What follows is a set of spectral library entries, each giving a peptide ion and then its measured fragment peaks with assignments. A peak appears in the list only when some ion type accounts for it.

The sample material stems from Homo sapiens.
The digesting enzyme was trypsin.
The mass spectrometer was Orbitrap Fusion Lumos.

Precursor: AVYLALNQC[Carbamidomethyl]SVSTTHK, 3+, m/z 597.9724
{147.113, 503} <y1+>
{171.113, 657} <b2+>
{334.179, 816} <b3+>
{348.194, 879} <int YLA>
{356.195, 259} <int LNQ>
{385.222, 281} <y3+>
{486.269, 378} <y4+>
{573.302, 1000} <y5+>
{581.274, 675} <y10++>
{637.821, 282} <y11++>
{638.317, 318} <y11++ M+1>
{672.366, 380} <y6+>
{673.340, 885} <y12++>
{729.876, 381} <y13++>
{730.381, 385} <y13++ M+1>
{759.406, 718} <y7+>
{811.404, 254} <y14++>
{811.907, 277} <y14++ M+1>
{919.443, 960} <y8+>
{1047.501, 627} <y9+>
{1161.552, 932} <y10+>
{1345.672, 381} <y12+>
Confidence in the match: confident, 99%

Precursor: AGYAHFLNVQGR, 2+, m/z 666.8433
{120.081, 67} <F immonium>
{136.075, 358} <Y immonium>
{175.118, 150} <y1+>
{209.104, 83} <int AH>
{285.134, 81} <int HF>
{292.130, 226} <b3+>
{360.197, 56} <y3+>
{459.265, 54} <y4+>
{472.230, 190} <a5+>
{485.765, 431} <y8++>
{500.226, 218} <b5+>
{521.286, 128} <y9++>
{573.312, 227} <y5+>
{602.807, 47} <y10++>
{647.294, 143} <b6+>
{658.333, 139} <precursor-NH3++>
{686.393, 531} <y6+>
{760.369, 164} <b7+>
{833.463, 1000} <y7+>
{970.521, 453} <y8+>
{1041.560, 129} <y9+>
Confidence in the match: confident, 99%

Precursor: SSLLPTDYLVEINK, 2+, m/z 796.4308
{136.075, 62} <Y immonium>
{147.112, 21} <y1+>
{157.060, 20} <b2-H2O+>
{171.112, 35} <int PT-CO>
{175.071, 52} <b2+>
{183.148, 39} <int LP-CO>
{199.107, 26} <int PT>
{201.123, 29} <int SL>
{211.143, 27} <int LP>
{243.135, 24} <int EI>
{261.155, 84} <y2+>
{270.144, 974} <b3-H2O+>
{288.155, 350} <b3+>
{296.123, 23} <int PTD-H2O>
{314.134, 90} <int PTD>
{373.246, 41} <a4+>
{374.240, 50} <y3+>
{401.239, 55} <b4+>
{477.197, 107} <int PTDY>
{485.272, 28} <y4-H2O+>
{491.252, 20} <int DYLV>
{503.282, 148} <y4+>
{590.282, 130} <int PTDYL>
{596.317, 152} <y10++>
{602.351, 107} <y5+>
{652.858, 36} <y11++>
{689.352, 102} <int PTDYLV>
{715.434, 73} <y6+>
{878.497, 74} <y7+>
{993.522, 72} <y8+>
{1094.571, 116} <y9+>
{1173.620, 48} <y10-H2O+>
{1174.601, 47} <y10-NH3+>
{1191.622, 1000} <y10+>
{1304.707, 50} <y11+>
Confidence in the match: confident, 99%

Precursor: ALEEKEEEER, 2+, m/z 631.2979
{157.133, 964} <a2+>
{158.092, 18} <y1-NH3+>
{175.119, 236} <y1+>
{185.128, 568} <b2+>
{215.139, 44} <int LE-CO>
{231.098, 41} <int EE-CO>
{240.134, 182} <int EK-H2O>
{241.082, 46} <int EE-H2O>
{243.134, 69} <int LE>
{258.145, 41} <int EK>
{259.092, 135} <int EE>
{304.162, 436} <y2+>
{314.171, 245} <b3+>
{369.176, 45} <int EEK-H2O>
{372.177, 31} <int LEE>
{387.188, 41} <int EEK>
{401.683, 34} <y6-NH3++>
{410.196, 138} <y6++>
{433.205, 139} <y3+>
{443.212, 86} <b4+>
{465.712, 180} <y7-H2O++>
{474.717, 145} <y7++>
{516.232, 40} <int EEKE>
{530.233, 566} <y8-H2O++>
{539.238, 271} <y8++>
{544.238, 26} <b9++>
{562.246, 321} <y4+>
{586.775, 24} <y9-H2O++>
{595.781, 310} <y9++>
{622.294, 153} <precursor-H2O++>
{673.278, 84} <y5-H2O+>
{682.340, 25} <b6-H2O+>
{691.289, 788} <y5+>
{700.351, 73} <b6+>
{802.360, 29} <y6-NH3+>
{819.383, 713} <y6+>
{829.391, 49} <b7+>
{930.415, 113} <y7-H2O+>
{948.424, 770} <y7+>
{958.433, 97} <b8+>
{1059.455, 173} <y8-H2O+>
{1077.466, 1000} <y8+>
{1087.470, 42} <b9+>
{1190.551, 24} <y9+>
Confidence in the match: confident, 99%

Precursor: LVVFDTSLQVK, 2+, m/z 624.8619
{120.080, 673} <F immonium>
{129.102, 190} <y1-H2O+>
{130.085, 80} <y1-NH3+>
{147.112, 252} <y1+>
{185.164, 1000} <a2+>
{213.159, 754} <b2+>
{312.229, 166} <b3+>
{374.241, 138} <y3+>
{574.362, 96} <y5+>
{675.402, 212} <y6+>
{790.431, 421} <y7+>
{937.498, 724} <y8+>
{1036.563, 888} <y9+>
Confidence in the match: confident, 99%